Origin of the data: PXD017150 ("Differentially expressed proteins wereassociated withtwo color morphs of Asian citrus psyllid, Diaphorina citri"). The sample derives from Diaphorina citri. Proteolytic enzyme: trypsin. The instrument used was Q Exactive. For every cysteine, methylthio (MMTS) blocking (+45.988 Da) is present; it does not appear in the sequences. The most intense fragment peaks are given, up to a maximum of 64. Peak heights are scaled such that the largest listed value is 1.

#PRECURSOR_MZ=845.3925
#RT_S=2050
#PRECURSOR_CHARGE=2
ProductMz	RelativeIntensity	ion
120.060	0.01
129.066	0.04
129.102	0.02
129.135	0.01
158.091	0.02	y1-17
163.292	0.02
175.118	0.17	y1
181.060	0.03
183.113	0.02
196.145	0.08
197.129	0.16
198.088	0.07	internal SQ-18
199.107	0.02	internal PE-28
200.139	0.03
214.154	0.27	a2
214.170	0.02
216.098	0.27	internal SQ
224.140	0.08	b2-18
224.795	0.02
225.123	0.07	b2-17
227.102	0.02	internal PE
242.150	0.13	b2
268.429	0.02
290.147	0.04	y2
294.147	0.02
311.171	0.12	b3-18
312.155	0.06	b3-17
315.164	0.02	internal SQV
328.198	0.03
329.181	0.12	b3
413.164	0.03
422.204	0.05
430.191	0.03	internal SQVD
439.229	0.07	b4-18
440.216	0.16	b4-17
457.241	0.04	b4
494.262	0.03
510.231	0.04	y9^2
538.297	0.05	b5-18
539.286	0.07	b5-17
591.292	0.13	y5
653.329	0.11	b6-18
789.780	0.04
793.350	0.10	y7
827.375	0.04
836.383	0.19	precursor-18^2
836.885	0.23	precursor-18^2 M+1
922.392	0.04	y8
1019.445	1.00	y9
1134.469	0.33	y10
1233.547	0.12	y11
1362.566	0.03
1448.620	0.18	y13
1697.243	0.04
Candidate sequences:
  QLSQVDPESDAMVDR	99%
PTMs: none
Monoisotopic mass: 1688.7676 Da
Cleavages seen: 10 of 14
Protein: Glyoxalase domain-containing protein 4 (LOC103508248, A0A1S4EAF3)
Precursor neutral mass: 1688.770 Da
Order not fixed by the main ion series: Q1-L2, S9-D10, A11-V13